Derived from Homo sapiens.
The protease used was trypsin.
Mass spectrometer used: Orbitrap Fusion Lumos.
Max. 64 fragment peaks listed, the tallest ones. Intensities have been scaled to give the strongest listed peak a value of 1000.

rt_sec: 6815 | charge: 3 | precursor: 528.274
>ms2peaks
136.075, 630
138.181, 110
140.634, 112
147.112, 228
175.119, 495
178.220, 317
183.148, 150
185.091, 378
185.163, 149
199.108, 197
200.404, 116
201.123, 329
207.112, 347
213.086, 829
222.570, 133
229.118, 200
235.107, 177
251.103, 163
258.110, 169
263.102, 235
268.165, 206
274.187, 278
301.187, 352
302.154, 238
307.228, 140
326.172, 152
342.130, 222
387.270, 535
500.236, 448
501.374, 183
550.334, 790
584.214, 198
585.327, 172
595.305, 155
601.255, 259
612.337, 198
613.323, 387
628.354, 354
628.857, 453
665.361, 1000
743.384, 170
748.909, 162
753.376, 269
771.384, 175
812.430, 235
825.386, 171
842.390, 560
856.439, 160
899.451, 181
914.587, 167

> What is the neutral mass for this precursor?
By the relation M = (m/z − 1.00728) × 3, M is 1581.800 Da.

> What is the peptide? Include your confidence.
TPTEALASFDYIVR 99%

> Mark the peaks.
y5	665.361
y4	550.334
imm. Y	136.075
y3	387.270
y1	175.119
b5	500.236
b6	613.323
internal SF-CO	207.112
y2	274.187
b8-H2O	753.376
internal FD	263.102
y6	812.430
b2	199.108
internal SF	235.107
b8	771.384
a6	585.327
b6-H2O	595.305